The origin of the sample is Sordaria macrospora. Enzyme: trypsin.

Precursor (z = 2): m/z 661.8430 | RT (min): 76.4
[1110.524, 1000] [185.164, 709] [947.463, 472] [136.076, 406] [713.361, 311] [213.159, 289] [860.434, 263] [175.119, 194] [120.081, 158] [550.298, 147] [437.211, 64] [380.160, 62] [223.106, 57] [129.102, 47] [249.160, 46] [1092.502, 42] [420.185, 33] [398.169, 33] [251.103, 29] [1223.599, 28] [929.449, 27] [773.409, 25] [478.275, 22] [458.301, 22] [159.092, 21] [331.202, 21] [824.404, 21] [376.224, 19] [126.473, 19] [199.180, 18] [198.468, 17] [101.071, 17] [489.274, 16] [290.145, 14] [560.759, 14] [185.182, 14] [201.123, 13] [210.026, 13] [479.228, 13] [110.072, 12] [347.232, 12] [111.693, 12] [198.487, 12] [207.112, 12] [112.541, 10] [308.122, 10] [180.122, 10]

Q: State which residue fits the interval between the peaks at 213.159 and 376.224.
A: The gap is 163.065, which matches tyrosine (Y), residue mass 163.063.

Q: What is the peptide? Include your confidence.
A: VIYSFYIFDR - very strong

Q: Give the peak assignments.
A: y8 at 1110.52, a2 at 185.16, y7 at 947.46, imm Y at 136.08, y5 at 713.36, b2 at 213.16, y6 at 860.43, y1 at 175.12, imm F at 120.08, y4 at 550.30, y3 at 437.21, int(YSF-H2O) at 380.16, int(YS-CO) at 223.11, y8-H2O at 1092.50, y3-NH3 at 420.19, int(YSF) at 398.17, int(YS) at 251.10, y9 at 1223.60, y7-H2O at 929.45, b3 at 376.22, y2 at 290.15